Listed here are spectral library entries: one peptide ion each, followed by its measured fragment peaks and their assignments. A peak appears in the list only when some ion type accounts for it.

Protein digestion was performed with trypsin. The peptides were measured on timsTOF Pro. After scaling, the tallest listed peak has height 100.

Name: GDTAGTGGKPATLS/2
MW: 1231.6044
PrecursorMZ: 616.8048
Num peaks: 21
230.113 5 internal TAG
345.137 8 b4
384.150 7 b5-H2O
485.197 9 b6-H2O
488.269 20 y5
498.738 6 b12-H2O 2+
503.205 8 b6
560.227 10 b7
712.396 5 y8-H2O
727.340 4 b9-H2O
730.400 62 y8
831.440 33 y9
842.408 6 b10
870.465 14 y10-H2O
888.473 100 y10
913.434 8 b11
941.498 8 y11-H2O
959.519 26 y11
996.472 23 b12-H2O
1014.482 33 b12
1042.544 8 y12-H2O
Confidence in the match: 99%

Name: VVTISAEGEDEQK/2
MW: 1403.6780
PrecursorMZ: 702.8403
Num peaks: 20
300.191 14 b3
386.202 3 y3-H2O
395.263 9 b4-H2O
496.716 2 y9 2+
500.314 3 b5
519.242 6 y4
544.252 3 y10-H2O 2+
594.770 6 y11-H2O 2+
693.836 15 parent-H2O 2+
700.378 3 b7
705.303 19 y6
834.342 32 y7
905.386 18 y8
974.390 4 y9-H2O
992.413 100 y9
1105.495 28 y10
1188.544 4 y11-H2O
1189.533 12 y11-NH3
1206.549 34 y11
1258.570 3 b12
Confidence in the match: 99%